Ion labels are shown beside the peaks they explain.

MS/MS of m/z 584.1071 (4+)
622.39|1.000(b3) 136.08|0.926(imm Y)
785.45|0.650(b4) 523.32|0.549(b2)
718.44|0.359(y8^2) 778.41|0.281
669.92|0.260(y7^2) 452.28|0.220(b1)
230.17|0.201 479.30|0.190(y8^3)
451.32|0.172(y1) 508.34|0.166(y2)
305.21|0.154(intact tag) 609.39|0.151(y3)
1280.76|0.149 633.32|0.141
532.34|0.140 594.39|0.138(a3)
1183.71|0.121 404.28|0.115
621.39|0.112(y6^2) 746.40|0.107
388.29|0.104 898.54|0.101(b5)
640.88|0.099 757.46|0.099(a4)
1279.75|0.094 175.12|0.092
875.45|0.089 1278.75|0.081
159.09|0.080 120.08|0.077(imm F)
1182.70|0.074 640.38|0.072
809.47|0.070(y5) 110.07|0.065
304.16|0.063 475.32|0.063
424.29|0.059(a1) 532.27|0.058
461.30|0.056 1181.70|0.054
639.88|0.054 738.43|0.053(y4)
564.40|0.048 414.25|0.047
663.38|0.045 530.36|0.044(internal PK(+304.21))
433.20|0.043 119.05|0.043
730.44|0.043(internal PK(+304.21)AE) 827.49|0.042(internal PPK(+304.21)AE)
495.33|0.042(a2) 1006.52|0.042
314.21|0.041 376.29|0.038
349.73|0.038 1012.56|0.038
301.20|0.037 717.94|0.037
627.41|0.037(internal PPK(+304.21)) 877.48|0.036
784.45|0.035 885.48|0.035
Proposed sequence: (+304.21)-FAVYLPPK(+304.21)AETGK(+304.21)
Estimated confidence: 0.99
Modified residues: a TMTpro tag on the N-terminus, a TMTpro tag on K8 and a TMTpro tag on K13
Formula: C92[13C]21H180N18[15N]6O27
Calculated monoisotopic mass: 2332.3976 Da
Precursor error: +0.7 ppm
Intensity explained: 65%
Backbone bonds with an ion: 12 of 12
Source protein: S-formylglutathione hydrolase (ESD, P10768)
Protein's organism: Homo sapiens
Observed mass: 2332.399 Da
Order not fixed by the main ion series: none
Likely also present: (+304.21)-VAGMDVELTVEER [z=3] - y1 175.12, y2 304.16, y3 433.20, b2 475.32, y4 532.27, b3 532.34, y5 633.32, b4 663.38, y6 746.40, b5 778.41, y7 875.45, b6 877.48, b7 1006.52

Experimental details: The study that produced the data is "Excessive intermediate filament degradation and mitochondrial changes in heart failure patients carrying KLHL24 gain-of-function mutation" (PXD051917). This sample is of Homo sapiens origin. Proteins were digested with trypsin. Mass spectrometer Orbitrap Exploris 480, fragmentation HCD.